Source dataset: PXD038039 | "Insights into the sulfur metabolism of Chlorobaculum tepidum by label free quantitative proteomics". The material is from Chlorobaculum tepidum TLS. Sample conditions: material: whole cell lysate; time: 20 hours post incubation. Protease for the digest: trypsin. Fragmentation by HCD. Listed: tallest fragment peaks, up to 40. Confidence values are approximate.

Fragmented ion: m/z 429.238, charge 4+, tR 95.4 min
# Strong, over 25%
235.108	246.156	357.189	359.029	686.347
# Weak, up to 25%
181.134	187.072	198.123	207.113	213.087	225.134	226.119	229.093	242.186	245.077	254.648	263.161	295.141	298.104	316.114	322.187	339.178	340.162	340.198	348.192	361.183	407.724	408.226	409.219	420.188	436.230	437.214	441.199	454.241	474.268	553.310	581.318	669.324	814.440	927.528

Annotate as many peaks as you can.
  246.156 y2 +AR
  361.183 y3 +D
  474.268 y4 +L
  686.347 y6 +PD
  814.440 y7 +K
  407.724 y7^2
  927.528 y8 +L
  581.318 y10^2 +YA
  357.189 b3 +KNN
  454.241 b4 +P
  553.310 b5 +V
  669.324 y6-NH3
  225.134 b2-H2O
  226.119 b2-NH3
  339.178 b3-H2O
  340.162 b3-NH3
  436.230 b4-H2O
  437.214 b4-NH3
  187.072 int(DA)
  207.113 int(YA-CO)
  213.087 int(PD)
  229.093 int(NN)
  235.108 int(YA)
  242.186 int(LK)
  348.192 int(YAL)
  441.199 int(PDLD)

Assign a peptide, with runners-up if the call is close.
KNNPVYALKPDLDAR, probability 0.99

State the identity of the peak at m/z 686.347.
The peak at m/z 686.347 belongs to y6, i.e. the last 6 residues (PDLDAR), charge 1+.

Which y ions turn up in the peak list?
y2, y3, y4, y6, y7, y8 and y10.